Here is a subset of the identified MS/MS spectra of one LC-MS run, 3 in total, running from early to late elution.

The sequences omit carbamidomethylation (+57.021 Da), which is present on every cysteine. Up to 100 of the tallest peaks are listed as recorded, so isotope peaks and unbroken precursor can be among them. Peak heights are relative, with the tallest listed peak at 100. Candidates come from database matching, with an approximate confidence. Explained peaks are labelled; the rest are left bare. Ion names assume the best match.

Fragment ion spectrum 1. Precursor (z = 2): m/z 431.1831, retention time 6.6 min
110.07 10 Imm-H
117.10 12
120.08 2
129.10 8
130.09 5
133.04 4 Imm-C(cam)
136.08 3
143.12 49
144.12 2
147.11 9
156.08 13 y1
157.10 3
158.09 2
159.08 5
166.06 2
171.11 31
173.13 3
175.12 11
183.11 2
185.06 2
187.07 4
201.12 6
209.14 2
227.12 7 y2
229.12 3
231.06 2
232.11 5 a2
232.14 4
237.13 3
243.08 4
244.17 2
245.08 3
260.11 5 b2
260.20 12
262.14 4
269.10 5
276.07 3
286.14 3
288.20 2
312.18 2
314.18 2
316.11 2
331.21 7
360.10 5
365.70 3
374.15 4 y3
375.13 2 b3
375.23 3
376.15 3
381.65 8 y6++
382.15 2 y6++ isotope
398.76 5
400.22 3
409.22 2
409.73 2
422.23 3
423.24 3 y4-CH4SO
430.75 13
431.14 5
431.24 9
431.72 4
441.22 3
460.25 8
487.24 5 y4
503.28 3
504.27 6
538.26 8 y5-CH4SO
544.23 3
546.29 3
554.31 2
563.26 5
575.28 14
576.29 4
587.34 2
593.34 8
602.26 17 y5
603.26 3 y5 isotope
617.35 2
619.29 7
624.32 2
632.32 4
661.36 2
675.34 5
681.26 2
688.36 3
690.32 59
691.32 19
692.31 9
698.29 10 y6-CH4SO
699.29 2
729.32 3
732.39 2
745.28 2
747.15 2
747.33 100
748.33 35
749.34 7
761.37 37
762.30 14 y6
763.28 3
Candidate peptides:
#1 VCDLM[Oxidation]AH 90%
Chemical formula: C34H56N10O12S2
Precursor mass error: -0.5 ppm
Specificity: one end was not made by the enzyme
Order not shown by the fragments: none

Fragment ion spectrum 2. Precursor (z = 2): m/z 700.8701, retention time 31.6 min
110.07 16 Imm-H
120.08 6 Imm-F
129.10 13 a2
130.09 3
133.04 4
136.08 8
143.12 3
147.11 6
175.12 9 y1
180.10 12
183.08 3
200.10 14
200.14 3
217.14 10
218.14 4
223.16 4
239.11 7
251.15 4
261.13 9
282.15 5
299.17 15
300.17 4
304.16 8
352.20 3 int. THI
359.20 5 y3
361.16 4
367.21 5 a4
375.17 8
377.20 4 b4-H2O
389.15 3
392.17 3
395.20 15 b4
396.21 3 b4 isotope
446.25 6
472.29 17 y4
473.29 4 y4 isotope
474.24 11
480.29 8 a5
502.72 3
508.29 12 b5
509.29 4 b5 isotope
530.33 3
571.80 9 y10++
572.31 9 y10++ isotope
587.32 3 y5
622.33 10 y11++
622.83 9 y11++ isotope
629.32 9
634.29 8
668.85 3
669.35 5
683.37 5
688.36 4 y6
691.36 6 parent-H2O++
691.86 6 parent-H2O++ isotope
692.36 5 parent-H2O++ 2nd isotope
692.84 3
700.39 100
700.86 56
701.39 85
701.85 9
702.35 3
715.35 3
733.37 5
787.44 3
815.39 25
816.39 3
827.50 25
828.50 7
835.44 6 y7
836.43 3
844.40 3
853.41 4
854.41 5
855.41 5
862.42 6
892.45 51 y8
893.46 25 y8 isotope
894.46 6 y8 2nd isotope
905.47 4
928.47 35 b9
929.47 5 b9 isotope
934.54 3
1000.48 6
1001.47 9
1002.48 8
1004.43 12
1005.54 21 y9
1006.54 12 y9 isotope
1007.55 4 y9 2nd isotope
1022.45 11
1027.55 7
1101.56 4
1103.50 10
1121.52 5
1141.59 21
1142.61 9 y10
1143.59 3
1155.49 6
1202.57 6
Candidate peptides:
#1 GVTHIGFTDLPSR via the M+1 peak 99%
Chemical formula: C62H98N18O19
Order not shown by the fragments: G1-V2, P11-S12

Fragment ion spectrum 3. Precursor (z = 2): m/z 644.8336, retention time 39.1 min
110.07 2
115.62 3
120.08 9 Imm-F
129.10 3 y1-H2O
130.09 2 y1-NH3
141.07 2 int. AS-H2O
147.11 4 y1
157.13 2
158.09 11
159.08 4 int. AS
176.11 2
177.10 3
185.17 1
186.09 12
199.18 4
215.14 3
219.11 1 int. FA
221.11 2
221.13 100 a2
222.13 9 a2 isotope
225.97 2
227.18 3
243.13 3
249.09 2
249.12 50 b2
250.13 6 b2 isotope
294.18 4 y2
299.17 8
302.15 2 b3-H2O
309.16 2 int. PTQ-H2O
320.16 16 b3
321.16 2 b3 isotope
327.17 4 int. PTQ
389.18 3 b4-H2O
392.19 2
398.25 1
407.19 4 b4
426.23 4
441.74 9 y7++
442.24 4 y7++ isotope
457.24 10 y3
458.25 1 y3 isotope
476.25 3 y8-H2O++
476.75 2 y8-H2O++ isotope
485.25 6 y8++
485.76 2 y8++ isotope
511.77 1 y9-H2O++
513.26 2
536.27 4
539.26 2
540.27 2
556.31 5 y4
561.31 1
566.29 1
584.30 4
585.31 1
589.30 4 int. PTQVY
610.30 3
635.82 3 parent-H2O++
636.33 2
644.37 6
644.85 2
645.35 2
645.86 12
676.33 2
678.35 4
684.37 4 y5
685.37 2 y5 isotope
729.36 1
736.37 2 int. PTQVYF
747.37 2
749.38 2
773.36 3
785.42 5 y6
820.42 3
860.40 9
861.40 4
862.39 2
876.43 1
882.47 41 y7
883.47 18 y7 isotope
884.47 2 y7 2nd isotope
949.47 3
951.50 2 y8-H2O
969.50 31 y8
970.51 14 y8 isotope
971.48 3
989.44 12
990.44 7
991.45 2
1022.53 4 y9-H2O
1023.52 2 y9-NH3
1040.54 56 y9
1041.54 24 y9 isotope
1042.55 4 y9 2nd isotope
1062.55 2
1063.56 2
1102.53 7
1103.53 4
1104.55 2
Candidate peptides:
#1 TFASPTQVYFK 99%
Chemical formula: C62H89N13O17
Precursor mass error: +2.1 ppm
Specificity: one end was not made by the enzyme
Order not shown by the fragments: T1-F2

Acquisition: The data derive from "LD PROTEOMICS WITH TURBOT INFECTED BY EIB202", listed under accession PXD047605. Taxon: Scophthalmus maximus. The sample: material: liver lipid droplets; time: 48 hours post-injection; treatment: PBS injection (control). The proteins had been digested by trypsin. Measured on Q Exactive HF (HCD).